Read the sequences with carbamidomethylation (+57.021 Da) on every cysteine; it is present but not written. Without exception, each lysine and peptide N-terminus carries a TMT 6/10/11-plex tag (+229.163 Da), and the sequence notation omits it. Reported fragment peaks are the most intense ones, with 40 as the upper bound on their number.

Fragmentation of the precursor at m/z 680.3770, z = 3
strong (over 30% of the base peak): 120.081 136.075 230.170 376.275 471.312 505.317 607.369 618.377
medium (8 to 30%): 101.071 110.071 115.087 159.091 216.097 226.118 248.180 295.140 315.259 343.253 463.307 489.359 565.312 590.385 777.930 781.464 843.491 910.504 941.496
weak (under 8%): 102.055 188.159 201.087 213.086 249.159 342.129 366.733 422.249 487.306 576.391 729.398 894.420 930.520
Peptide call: LQFPQSQAEYIEK
Chance of being right: 99%
Mods: only the fixed ones
Theoretical neutral mass: 2038.1141 Da
Error: -2.4 ppm
Source protein: Box C/D snoRNA protein 1 (Znhit6, Q3UFB2)
Neutral mass: 2038.109 Da
Order taken from the database: P4-Q5, Q7-A8, Y10-I11
Fragment annotation: immonium Q = 101.071 | immonium E = 102.055 | immonium F = 120.081 | immonium Y = 136.075 | AE internal = 201.087 | QS internal = 216.097 | PQ internal = 226.118 | tag ion = 230.170 | a1 = 315.259 | b1 = 343.253 | y1 = 376.275 | b2 = 471.312 | y2-H2O = 487.306 | y2 = 505.317 | a3 = 590.385 | b3 = 618.377 | y4 = 781.464 | b5 = 843.491 | y5 = 910.504 | b6 = 930.520

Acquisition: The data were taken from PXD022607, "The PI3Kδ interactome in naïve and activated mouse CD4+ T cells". The sample comes from Mus musculus. The protease used was trypsin. Instrument used: Q Exactive Plus. Fragmentation used: HCD.